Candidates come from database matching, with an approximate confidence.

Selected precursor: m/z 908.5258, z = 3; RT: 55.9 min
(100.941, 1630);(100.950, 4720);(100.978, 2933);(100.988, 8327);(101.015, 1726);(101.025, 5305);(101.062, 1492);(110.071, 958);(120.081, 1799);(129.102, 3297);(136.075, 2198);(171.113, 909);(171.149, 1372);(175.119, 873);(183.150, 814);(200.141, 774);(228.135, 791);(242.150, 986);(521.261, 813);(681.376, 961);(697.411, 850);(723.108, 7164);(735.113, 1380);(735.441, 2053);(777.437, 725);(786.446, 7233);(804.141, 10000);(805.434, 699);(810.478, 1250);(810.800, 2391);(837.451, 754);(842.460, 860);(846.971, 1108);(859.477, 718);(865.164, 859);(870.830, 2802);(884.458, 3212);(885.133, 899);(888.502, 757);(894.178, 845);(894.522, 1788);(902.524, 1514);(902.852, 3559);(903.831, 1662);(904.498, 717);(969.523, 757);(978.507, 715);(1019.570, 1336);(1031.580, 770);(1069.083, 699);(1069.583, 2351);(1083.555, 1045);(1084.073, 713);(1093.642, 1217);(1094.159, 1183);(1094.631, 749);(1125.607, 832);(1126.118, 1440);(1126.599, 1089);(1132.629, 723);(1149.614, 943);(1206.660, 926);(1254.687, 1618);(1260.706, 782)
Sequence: VVDGADIGRLLKRVAELLQRPEYL
Chance of being right: 0.60
Close rivals: none in contention
Precursor neutral mass: 2722.556 Da
Assignments: 521.261 y4 | 805.434 y6 | 1031.580 y8 | 804.141 y21+++ | 697.411 b13++ | 1254.687 y22-NH3++ | 894.522 b17-H2O++ | 1093.642 b20-NH3++ | 171.149 a2 | 902.524 precursor-H2O+++ | 902.852 precursor-NH3+++ | 136.075 imm Y

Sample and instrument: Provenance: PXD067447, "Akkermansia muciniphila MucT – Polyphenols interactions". Sample source (organism): Akkermansia muciniphila ATCC BAA-835. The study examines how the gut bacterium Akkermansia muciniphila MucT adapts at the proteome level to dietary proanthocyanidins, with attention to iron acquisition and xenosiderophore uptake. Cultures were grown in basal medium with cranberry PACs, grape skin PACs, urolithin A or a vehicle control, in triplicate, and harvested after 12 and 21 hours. The sample: strain: MucT (ATCC BAA-835); material: cells; medium: basal medium; treatment: vehicle control; time: 12 h. Proteins were proteolysed with trypsin. Tandem mass spectra were obtained on Orbitrap Exploris 480 by means of HCD fragmentation.